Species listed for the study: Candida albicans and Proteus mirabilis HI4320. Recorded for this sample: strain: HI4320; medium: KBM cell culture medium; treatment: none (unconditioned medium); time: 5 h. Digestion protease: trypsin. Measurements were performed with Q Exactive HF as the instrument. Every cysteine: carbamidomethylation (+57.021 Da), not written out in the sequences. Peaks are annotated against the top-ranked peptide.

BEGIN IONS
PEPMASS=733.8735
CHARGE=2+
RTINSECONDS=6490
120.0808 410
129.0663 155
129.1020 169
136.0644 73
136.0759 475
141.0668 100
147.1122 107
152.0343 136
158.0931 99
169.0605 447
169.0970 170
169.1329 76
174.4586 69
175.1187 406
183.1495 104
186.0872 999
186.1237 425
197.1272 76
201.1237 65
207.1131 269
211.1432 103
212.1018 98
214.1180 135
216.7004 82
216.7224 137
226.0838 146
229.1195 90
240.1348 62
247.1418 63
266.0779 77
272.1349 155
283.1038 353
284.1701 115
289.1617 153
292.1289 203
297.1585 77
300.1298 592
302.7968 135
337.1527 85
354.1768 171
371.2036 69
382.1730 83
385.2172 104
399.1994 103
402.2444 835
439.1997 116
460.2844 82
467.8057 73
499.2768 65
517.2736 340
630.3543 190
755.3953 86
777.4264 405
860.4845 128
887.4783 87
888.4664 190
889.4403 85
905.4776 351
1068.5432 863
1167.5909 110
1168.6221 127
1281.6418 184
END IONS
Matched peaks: 175.1187: y1 | 289.1617: y2 | 402.2444: y3 | 517.2736: y4 | 630.3543: y5 | 777.4264: y6 | 905.4776: y7 | 1068.5432: y8 | 1281.6418: y10 | 186.0872: b2 | 300.1298: b3 | 399.1994: b4 | 385.2172: y3-NH3 | 887.4783: y7-H2O | 888.4664: y7-NH3 | 169.0605: b2-NH3 | 283.1038: b3-NH3 | 382.1730: b4-NH3 | 158.0931: a2 | 272.1349: a3 | 371.2036: a4 | 186.1237: internal-NV-CO | 201.1237: internal-ID-CO | 214.1180: internal-NV | 229.1195: internal-ID | 292.1289: internal-YQ | 439.1997: internal-YQF | 120.0808: imm(F) | 136.0759: imm(Y)
Peptide call: GQNVYQFIDLNR
Estimated probability: 99%
Mods: none | Elemental formula: C65H99N19O20 | Mass error: +0.7 ppm | Backbone bonds with an ion: 10 of 11 | Source protein: Glutamate synthase [NADPH] small chain (gltD, B4EXM6) | Protein positions: 3-14 | Organism: Proteus mirabilis | Observed mass: 1465.732 Da